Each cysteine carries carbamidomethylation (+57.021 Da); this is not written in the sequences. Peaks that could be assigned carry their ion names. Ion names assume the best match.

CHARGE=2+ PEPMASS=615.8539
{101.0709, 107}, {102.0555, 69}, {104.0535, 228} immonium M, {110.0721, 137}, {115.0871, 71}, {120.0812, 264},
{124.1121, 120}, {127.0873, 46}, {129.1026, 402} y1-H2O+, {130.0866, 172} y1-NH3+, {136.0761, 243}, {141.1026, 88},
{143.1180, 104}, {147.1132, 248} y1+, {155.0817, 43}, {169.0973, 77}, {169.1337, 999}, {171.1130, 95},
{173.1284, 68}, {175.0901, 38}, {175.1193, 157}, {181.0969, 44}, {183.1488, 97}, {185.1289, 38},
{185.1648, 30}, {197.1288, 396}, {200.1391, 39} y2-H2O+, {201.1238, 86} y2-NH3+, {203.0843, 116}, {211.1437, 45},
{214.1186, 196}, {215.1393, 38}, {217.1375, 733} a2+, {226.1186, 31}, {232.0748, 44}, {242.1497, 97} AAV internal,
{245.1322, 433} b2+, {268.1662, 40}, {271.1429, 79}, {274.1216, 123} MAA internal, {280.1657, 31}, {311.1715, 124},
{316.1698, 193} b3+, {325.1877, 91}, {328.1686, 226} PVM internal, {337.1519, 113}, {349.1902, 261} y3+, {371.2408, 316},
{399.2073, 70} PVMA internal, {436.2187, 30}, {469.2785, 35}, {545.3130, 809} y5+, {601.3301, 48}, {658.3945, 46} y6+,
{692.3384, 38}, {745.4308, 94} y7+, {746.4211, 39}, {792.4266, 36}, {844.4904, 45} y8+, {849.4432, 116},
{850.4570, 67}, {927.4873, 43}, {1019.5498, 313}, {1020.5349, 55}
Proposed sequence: IMAAVSIPVMAK
Conf.: confident
Also possible: nothing close
PTMs: none; Elemental formula: C55H99N13O14S2; Theoretical neutral mass: 1229.6876 Da; Matched intensity: 44%; Protein match: Pyridoxal 5'-phosphate synthase subunit PdxS (pdxS, A0A0B7GZH6); Protein positions: 64-75; Observed mass: 1229.693 Da

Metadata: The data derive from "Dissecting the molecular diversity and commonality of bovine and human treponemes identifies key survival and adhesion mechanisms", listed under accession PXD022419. Conditions of this sample: material: cell pellet. Protease used: trypsin. Spectra from Q Exactive.